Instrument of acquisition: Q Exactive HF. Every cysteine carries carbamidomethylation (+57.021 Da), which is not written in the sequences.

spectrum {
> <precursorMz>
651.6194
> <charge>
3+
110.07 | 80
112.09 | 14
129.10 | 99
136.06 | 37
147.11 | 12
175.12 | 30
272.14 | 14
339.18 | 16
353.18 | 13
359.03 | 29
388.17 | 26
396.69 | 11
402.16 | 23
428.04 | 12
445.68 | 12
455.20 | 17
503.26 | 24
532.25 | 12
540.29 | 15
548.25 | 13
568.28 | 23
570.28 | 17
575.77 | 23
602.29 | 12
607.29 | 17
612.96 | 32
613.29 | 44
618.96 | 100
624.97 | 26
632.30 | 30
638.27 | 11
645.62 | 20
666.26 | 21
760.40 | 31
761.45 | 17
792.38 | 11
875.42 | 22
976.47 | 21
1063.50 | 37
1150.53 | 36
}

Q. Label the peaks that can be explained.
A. y1 = 175.12; y4 = 503.26; y5 = 632.30; y6 = 760.40; y7 = 875.42; y8 = 976.47; y9 = 1063.50; y9++ = 532.25; y10 = 1150.53; y10++ = 575.77; b2 = 272.14; b5 = 666.26; b6++ = 402.16; b7++ = 445.68; b4-H3PO4 = 455.20; b5-H3PO4 = 568.28; b6-H3PO4++ = 353.18; b7-H3PO4 = 792.38; b7-H3PO4++ = 396.69; b10-H3PO4++ = 548.25; a5 = 638.27; precursor-H3PO4+++ = 618.96; precursor-H2O+++ = 645.62; immonium H = 110.07; immonium R-NH3 = 112.09

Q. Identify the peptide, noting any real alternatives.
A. RDS(ph)NLHSSTDKEQAER
Probability: 0.99

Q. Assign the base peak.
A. m/z 618.96, ion precursor-H3PO4+++, the whole peptide after loss of phosphoric acid.

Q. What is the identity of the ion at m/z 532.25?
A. m/z 532.25 is identified as y9++, representing the last 9 residues (STDKEQAER), charge 2+.

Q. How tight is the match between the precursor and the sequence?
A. Calc. m/z 651.6201, error -1.1 ppm.